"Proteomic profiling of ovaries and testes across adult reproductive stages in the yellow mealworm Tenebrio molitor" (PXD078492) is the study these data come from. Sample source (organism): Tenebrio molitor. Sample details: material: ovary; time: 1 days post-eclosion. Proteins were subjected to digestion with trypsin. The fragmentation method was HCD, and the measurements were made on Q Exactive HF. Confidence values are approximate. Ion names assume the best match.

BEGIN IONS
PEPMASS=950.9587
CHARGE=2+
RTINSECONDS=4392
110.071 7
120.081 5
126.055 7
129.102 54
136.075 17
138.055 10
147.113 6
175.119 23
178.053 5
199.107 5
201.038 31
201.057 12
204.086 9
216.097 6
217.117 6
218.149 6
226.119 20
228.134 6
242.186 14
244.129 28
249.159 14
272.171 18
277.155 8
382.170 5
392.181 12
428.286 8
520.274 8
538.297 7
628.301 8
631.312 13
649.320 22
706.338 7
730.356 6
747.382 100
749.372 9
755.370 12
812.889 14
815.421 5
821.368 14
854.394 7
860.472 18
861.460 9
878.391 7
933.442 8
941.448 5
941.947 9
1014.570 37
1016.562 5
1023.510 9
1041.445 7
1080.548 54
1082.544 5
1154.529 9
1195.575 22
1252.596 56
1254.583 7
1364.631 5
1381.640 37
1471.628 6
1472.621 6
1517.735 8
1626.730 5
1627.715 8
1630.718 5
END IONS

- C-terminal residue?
  Arginine (R)

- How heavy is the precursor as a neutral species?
  Computed: 1899.903 Da. Method: (m/z − 1.00728) × 2.

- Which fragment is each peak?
  y1 +R	175.119
y6	747.382
y7 +I	860.472
y9 +GY	1080.548
y10 +N[Deamidated]	1195.575
y11 +G	1252.596
y12 +E	1381.640
y13++ +K	755.370
y14++ +D	812.889
b2 +LY	277.155
b3 +D	392.181
b4 +K	520.274
b5 +E	649.320
b6 +G	706.338
b7 +N[Deamidated]	821.368
b8 +G	878.391
b9 +Y	1041.445
b10 +I	1154.529
y6-NH3	730.356
y12-NH3	1364.631
b5-H2O	631.312
a2	249.159
precursor-H2O++	941.947
internal PT	199.107
internal DK	244.129
imm(Y)	136.075

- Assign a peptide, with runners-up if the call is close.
  #1 LYDKEGN[Deamidated]GYIPTTC[Carbamidomethyl]LR, 99%

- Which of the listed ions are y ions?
  y1, y6, y7, y9, y10, y11, y12, y13 and y14.

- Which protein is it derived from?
  EF-hand domain-containing protein (GEV33_011370, A0A8J6L9X2), residues 175 to 190.

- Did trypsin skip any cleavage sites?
  The enzyme failed to cut after K4, giving a count of 1.

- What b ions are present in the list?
  b2, b3, b4, b5, b6, b7, b8, b9 and b10.